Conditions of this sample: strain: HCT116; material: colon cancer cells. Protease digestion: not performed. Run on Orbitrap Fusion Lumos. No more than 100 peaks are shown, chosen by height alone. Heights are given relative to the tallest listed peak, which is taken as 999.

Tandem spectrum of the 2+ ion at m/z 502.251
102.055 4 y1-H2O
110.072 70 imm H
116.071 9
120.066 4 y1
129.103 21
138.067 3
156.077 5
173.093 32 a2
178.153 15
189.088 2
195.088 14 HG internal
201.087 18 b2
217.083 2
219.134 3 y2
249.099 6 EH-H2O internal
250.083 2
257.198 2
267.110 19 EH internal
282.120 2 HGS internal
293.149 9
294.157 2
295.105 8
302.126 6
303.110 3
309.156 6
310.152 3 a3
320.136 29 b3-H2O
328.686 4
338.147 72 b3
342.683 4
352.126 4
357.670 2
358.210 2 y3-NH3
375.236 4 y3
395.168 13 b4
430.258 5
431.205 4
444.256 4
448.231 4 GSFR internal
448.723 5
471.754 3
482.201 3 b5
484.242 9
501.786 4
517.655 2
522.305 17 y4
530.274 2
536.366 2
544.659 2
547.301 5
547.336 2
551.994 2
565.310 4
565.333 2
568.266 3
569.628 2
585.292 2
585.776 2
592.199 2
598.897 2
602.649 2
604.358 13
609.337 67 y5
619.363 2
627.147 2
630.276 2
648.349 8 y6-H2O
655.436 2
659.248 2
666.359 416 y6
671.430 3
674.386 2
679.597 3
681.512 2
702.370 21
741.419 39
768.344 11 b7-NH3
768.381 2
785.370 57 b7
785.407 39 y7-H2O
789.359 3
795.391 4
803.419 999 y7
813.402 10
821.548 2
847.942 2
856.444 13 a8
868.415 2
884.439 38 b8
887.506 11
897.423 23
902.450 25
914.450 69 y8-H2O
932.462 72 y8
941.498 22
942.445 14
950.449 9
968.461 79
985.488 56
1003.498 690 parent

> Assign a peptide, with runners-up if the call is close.
AEHGSFRVT
Est. probability: 99%

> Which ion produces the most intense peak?
m/z 803.419: y7, the last 7 residues (HGSFRVT), charge 1+.